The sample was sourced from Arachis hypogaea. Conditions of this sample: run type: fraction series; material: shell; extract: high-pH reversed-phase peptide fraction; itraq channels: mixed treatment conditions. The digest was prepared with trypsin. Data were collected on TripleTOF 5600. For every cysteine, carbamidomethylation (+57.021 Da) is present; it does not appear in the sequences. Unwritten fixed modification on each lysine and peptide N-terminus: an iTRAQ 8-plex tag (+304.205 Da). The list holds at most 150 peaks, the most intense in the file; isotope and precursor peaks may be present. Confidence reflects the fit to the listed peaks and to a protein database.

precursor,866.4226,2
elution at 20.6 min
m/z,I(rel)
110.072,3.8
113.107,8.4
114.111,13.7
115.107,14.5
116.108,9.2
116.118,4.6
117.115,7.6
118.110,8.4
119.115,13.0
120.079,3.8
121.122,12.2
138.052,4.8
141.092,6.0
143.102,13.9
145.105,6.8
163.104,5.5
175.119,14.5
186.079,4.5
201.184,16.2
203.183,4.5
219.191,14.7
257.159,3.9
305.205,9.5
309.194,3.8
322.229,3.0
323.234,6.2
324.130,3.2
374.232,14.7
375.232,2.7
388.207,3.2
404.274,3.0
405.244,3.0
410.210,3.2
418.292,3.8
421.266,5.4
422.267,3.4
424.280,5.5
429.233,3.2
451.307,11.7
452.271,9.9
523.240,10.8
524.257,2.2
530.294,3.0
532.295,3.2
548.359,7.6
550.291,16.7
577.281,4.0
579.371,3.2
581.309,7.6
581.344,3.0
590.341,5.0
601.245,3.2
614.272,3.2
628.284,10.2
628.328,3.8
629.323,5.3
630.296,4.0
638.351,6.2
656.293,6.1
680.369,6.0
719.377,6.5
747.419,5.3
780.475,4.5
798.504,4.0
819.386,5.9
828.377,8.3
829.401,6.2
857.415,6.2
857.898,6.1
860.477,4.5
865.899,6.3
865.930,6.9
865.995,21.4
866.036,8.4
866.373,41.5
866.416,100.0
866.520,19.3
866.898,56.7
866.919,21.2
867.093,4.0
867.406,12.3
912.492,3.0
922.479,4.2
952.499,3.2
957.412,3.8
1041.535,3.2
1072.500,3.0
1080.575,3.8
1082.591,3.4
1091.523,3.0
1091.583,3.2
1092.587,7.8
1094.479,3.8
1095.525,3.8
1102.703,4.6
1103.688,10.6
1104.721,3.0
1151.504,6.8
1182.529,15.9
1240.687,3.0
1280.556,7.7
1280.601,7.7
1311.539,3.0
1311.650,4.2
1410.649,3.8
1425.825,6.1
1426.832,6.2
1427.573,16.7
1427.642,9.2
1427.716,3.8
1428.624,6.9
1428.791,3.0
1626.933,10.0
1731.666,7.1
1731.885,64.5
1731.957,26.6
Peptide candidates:
1) FEGHEYDEFVR (0.99)
Modifications: only the fixed ones; Precursor error: +5.7 ppm; Matched intensity: 33%; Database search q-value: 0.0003; Stretches of unproven order: Y6-D7, F9-V10
Ion assignments:
110.072 → H immonium
113.107 → reporter ion
114.111 → reporter ion
115.107 → reporter ion
116.108 → reporter ion
116.118 → reporter ion
117.115 → reporter ion
118.110 → reporter ion
119.115 → reporter ion
121.122 → reporter ion
175.119 → y1
257.159 → y2-NH3
424.280 → a1
452.271 → b1
532.295 → y4-H2O
550.291 → y4
581.309 → b2
638.351 → b3
656.293 → b8^2
828.377 → y6
857.415 → prec-H2O^2
857.898 → prec-NH3^2
866.416 → prec^2
866.919 → prec^2 iso1
957.412 → y7
1094.479 → y8
1151.504 → y9
1182.529 → b7
1280.556 → y10